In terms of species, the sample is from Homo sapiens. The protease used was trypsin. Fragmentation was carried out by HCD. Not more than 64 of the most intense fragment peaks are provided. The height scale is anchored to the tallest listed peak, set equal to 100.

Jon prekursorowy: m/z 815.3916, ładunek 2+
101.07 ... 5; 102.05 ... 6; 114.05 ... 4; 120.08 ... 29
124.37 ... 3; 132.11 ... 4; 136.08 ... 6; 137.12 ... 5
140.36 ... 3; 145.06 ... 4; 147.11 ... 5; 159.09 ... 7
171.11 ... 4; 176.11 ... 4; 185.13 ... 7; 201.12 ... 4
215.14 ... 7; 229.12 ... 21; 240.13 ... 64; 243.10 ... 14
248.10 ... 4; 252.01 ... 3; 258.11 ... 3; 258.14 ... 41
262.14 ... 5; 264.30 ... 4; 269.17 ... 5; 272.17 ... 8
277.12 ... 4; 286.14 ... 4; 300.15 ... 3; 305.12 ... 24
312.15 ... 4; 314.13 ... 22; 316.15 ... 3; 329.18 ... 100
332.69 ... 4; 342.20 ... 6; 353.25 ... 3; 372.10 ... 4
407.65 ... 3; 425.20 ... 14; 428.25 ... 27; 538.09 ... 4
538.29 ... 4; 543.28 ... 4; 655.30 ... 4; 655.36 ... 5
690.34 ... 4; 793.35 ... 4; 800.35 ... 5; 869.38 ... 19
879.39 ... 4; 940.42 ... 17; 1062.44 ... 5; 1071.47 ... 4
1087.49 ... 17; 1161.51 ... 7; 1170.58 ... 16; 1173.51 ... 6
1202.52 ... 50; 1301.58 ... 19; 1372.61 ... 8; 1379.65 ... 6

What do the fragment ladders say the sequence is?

With a charge of 2+, the precursor at m/z 815.3916 amounts to 1628.769 Da as a neutral molecule.

y ladder as read from the C-terminus, with water plus a proton (19.018) as the base:
y1 147.11: +128.09 = K
y2 262.14: +115.03 = D
y3 425.20: +163.06 = Y
y4 538.29: +113.09 = L/I
y(n) 869.38: +331.09 = an unassigned stretch
y(n) 940.42: +71.04 = A
y(n) 1087.49: +147.07 = F
y(n) 1202.52: +115.03 = D
y(n) 1301.58: +99.06 = V
y(n) 1372.61: +71.03 = A
End of the y ladder to MH+: 257.17 = a gap that may be R + T (this step gives no order)

b fragments, read from the N-terminus, starting with one proton (1.007):
b(n) 145.06: +144.05 = a gap that may be G + S (this step gives no order)
b(n) 258.14: +113.08 = L/I
b(n) 329.18: +71.04 = A
b(n) 428.25: +99.07 = V
b(n) 543.28: +115.03 = D
b(n) 690.34: +147.06 = F

These steps get as far as (144.05 Da)LAVDFA(331.09 Da)LYDK, leaving the gaps open. L is written for L/I.

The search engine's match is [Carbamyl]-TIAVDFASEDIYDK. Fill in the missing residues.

144.05 = [Carbamyl]-T (calculated 144.053)
331.09 = SED (calculated 331.102)
Total: 1628.757 Da calculated, 1628.769 Da from the precursor.

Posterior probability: 90%
Ion assignments: y1 147.11; y2 262.14; y3 425.20; y4 538.29; y7 869.38; y8 940.42; y9 1087.49; y10 1202.52; y11 1301.58; y12 1372.61; b1 145.06; b2 258.14; b3 329.18; b4 428.25; b5 543.28; b6 690.34; b2-18 240.13; internal-AV 171.11; internal-IA 185.13; internal-DI-28 201.12; internal-DI 229.12; internal-AVD 286.14; Imm-E 102.05; Imm-F 120.08; Imm-Y 136.08